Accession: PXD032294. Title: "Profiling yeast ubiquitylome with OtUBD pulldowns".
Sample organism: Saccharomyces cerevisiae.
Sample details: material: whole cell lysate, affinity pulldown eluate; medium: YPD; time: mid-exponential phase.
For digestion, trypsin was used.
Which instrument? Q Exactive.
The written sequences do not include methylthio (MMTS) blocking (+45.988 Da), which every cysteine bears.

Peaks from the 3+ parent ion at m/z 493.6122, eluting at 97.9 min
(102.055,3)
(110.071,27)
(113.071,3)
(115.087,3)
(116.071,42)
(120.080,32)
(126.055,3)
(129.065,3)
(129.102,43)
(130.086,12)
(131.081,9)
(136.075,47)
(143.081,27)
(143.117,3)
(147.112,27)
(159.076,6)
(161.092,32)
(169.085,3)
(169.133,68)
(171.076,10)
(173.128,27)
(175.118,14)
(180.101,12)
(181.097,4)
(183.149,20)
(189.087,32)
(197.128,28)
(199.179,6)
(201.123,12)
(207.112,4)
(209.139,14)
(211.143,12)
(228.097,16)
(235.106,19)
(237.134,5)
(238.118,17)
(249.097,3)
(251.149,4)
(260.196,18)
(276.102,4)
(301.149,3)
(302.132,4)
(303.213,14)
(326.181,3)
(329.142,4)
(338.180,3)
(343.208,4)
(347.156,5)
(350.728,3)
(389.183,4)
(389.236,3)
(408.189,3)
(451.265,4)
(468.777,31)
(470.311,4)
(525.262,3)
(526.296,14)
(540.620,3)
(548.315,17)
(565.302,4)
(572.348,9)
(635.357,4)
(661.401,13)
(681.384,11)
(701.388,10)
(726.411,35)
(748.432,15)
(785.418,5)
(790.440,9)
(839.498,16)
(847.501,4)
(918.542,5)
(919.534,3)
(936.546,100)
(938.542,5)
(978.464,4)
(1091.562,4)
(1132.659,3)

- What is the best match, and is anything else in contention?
  STGTPVPLSLHIEK
Probability correct: 98%
Other possibilities: n/a

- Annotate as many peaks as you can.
  * 147.112 = y1
* 389.236 = y3
* 526.296 = y4
* 726.411 = y6
* 839.498 = y7
* 936.546 = y8
* 468.777 = y8^2
* 1132.659 = y10
* 189.087 = b2
* 347.156 = b4
* 129.102 = y1-18
* 130.086 = y1-17
* 918.542 = y8-18
* 171.076 = b2-18
* 228.097 = b3-18
* 329.142 = b4-18
* 525.262 = b6-18
* 161.092 = a2
* 338.180 = SLH internal
* 451.265 = LSLH internal
* 548.315 = PLSLH internal
* 661.401 = PLSLHI internal
* 102.055 = Imm-E
* 110.071 = Imm-H

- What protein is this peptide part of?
  Phosphatidylinositol 4,5-bisphosphate 5-phosphatase INP54 (INP54, Q08227), residues 325 to 338.